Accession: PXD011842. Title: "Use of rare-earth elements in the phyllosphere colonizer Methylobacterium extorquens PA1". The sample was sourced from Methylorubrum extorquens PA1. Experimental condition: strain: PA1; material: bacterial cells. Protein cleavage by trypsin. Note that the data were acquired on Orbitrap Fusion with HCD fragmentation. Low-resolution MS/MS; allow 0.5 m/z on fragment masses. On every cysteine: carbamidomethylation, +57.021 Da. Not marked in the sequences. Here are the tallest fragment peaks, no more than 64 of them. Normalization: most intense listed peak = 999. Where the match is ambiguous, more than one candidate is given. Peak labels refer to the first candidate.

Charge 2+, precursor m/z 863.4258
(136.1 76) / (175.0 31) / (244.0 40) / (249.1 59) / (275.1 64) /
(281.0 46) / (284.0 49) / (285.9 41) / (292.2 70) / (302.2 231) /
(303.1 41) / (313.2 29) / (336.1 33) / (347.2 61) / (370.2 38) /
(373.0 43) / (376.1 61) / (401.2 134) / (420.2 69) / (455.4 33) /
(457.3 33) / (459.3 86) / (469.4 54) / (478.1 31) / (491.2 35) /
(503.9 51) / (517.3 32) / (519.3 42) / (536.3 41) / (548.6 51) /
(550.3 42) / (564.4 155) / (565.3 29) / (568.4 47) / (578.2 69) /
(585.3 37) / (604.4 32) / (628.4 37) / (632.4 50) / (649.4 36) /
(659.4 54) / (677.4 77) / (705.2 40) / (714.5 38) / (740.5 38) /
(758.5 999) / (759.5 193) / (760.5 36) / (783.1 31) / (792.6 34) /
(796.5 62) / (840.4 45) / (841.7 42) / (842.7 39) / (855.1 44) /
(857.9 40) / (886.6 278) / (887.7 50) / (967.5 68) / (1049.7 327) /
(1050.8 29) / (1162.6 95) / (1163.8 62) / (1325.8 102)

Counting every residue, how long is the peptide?
Its length is 16 residues.

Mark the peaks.
m/z 758.5: y8
m/z 1049.7: y10
m/z 886.6: y9
m/z 302.2: b3
m/z 759.5: y8 isotope
m/z 564.4: b5
m/z 401.2: b4
m/z 1325.8: y12
m/z 1162.6: y11 or b11-NH3
m/z 677.4: b6
m/z 136.1: immonium Y
m/z 347.2: y3
m/z 659.4: b6-H2O
m/z 887.7: y9 isotope
m/z 284.0: b3-H2O
m/z 840.4: b7
m/z 536.3: a5
m/z 740.5: y8-H2O
m/z 649.4: a6
m/z 604.4: y6
m/z 175.0: y1
m/z 565.3: b5 isotope
m/z 1050.8: y10 isotope

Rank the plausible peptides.
DGEVYLYQPGGTVTAR
Confidence in the match: 99%